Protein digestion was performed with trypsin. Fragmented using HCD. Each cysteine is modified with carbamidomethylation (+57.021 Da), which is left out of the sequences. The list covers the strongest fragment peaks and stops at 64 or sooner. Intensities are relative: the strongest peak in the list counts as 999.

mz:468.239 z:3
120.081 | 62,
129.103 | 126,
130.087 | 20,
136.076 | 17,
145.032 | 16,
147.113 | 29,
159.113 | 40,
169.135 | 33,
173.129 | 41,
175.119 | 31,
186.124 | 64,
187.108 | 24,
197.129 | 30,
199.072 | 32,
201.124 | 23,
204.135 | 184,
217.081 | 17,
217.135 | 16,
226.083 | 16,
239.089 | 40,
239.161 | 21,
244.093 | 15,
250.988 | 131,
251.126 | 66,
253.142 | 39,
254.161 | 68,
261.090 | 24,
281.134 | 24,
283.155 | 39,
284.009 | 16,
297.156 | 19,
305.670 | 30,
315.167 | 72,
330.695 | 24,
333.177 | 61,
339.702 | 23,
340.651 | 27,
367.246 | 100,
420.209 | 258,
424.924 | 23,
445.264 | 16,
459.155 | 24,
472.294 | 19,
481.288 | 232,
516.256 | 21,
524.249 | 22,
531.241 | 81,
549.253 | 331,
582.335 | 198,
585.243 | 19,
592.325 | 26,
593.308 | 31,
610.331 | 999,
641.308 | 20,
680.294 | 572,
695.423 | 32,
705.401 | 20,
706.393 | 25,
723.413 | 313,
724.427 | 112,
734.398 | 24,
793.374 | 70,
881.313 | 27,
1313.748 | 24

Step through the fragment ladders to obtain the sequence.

Precursor at m/z 468.239 and 3+, hence neutral mass 1401.695 Da.

Reading from the C-terminal end, the y series starts at water plus a proton (19.018):
y1 147.113: +128.095 = K
y2 204.135: +57.022 = G
y3 333.177: +129.042 = E
y4 420.209: +87.032 = S
y5 549.253: +129.044 = E
y6 680.294: +131.041 = M
y7 793.374: +113.080 = L/I
Step from the last y ion to MH+: 609.33 = a gap, left open

The b ions, taken from the N-terminus, build up from a proton (1.007):
b2 254.161: +253.154 = perhaps P + R (order unknown)
b3 367.246: +113.085 = L/I
b4 481.288: +114.042 = N
b5 610.331: +129.043 = E
b6 723.413: +113.082 = L/I

What the steps support is [253.154 Da]LNELMESEGK; they leave the rest open. Leu and Ile weigh the same, so both are written L.

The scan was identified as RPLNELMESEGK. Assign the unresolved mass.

253.154: RP, 253.154 by calculation
Peptide mass: 1401.692 Da (calculated).

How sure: 0.99
Ions assigned: y1-H2O = 129.103, y1-NH3 = 130.087, y1 = 147.113, b3-H2O++ = 175.119, y2-H2O = 186.124, y2-NH3 = 187.108, int ES-H2O = 199.072, y2 = 204.135, int ES = 217.081, int NE-H2O = 226.083, int NE = 244.093, b2 = 254.161, int ME = 261.090, b5-NH3++ = 297.156, b5++ = 305.670, y3-H2O = 315.167, y3 = 333.177, y6++ = 340.651, b3 = 367.246, y4 = 420.209, b4 = 481.288, y5-H2O = 531.241, y5 = 549.253, a5 = 582.335, b5-H2O = 592.325, b5-NH3 = 593.308, b5 = 610.331, y6 = 680.294, a6 = 695.423, b6-H2O = 705.401, b6-NH3 = 706.393, b6 = 723.413, y7 = 793.374